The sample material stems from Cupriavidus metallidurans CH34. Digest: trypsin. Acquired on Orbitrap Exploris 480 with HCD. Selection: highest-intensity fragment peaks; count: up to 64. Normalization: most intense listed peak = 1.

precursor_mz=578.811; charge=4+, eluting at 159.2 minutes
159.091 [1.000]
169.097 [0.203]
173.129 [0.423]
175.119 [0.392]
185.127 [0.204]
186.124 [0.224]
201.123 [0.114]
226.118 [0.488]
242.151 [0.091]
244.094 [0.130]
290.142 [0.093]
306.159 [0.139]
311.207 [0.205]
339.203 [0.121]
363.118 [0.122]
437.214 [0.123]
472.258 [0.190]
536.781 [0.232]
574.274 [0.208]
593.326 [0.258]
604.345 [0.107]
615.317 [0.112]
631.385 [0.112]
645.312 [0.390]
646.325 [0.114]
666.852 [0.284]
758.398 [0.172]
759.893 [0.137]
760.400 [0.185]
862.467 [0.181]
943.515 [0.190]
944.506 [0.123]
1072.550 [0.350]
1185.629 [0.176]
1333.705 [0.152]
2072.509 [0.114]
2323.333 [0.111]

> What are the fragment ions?
immonium W (159.091); PA internal (169.097); y1 (175.119); AL internal (185.127); b3 (226.118); LQ internal (242.151); QD internal (244.094); y2 (290.142); a4 (311.207); b4 (339.203); y3 (437.214); y7^2+ (472.258); y8^2+ (536.781); y4 (574.274); y9^2+ (593.326); y5 (645.312); y10^2+ (666.852); y6 (758.398); y11^2+ (759.893); y11^2+ iso1 (760.400); y7 (943.515); y8 (1072.550); y9 (1185.629)

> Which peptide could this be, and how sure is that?
GPALLQDVWFLEK[Carbamidomethyl]LAHFDR, 90%

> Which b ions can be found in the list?
b3 and b4.

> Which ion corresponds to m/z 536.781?
m/z 536.781 = y8^2+; the last 8 residues (EKLAHFDR), charge 2+.

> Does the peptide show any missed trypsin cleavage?
Missed cleavages: none.